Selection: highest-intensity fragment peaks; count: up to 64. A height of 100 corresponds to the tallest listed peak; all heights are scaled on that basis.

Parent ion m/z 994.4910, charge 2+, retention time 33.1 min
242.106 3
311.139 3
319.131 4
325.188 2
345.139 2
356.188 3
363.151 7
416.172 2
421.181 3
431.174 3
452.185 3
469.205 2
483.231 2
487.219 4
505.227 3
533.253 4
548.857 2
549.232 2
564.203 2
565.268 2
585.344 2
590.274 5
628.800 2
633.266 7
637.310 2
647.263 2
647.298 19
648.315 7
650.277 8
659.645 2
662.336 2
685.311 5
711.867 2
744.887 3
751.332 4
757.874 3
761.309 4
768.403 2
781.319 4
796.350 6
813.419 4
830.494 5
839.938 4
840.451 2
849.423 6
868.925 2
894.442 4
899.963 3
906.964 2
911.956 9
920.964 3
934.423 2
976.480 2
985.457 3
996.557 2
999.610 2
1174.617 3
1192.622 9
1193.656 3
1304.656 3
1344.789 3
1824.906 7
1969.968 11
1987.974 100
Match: TTNSTYQPVHVIGGGLAGSE, 90%
Mods: none
Chemical formula: C85H134N24O31
Theoretical neutral mass: 1986.9647 Da
Mass error: +1.4 ppm
Matched intensity: 58%
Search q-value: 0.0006
Neutral mass: 1986.967 Da
Order taken from the database: T1-T5, Y6-Q7, P8-H10, V11-I12, G15-L16, A17-S19
Identified fragments: prec = 1987.974, y8 = 647.298, y13 = 1192.622, b19-H2O^2 = 911.956, b6-H2O = 650.277, y4 = 363.151, b7 = 796.350, y7 = 590.274, b5-H2O = 487.219, b16^2 = 813.419, y6 = 533.253, b17-H2O^2 = 839.938, b5 = 505.227, b19^2 = 920.964, y13-H2O = 1174.617, b18-NH3^2 = 868.925, y4-H2O = 345.139, b12-H2O^2 = 662.336, b10^2 = 565.268, int(QPV) = 325.188

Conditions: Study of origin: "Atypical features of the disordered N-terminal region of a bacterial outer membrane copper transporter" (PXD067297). Sample origin: Caulobacter vibrioides NA1000. The peptides come from proteins digested with trypsin. Spectra were acquired on timsTOF Pro.